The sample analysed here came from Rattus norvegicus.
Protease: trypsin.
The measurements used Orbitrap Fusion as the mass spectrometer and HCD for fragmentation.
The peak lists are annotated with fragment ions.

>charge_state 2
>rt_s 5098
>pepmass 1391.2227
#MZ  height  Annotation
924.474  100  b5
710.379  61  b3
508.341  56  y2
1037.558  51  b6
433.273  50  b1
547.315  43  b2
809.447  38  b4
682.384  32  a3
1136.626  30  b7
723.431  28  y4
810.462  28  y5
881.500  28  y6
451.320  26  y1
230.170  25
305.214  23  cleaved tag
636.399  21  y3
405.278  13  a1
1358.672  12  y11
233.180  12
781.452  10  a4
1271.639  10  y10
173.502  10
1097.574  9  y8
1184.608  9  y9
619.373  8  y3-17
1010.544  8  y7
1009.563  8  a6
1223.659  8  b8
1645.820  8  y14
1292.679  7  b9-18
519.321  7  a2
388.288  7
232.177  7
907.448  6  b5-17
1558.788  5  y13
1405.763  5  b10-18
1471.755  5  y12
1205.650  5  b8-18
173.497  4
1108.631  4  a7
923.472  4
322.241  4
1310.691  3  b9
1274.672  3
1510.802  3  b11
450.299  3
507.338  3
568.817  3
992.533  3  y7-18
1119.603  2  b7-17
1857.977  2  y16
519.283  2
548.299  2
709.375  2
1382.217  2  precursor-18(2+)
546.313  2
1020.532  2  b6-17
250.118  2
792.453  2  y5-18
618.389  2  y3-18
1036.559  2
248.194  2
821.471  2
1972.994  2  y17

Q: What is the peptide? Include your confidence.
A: (tmtpro)-QNYVDLVSSLSSSSEASSQGK(tmtpro) [0.99]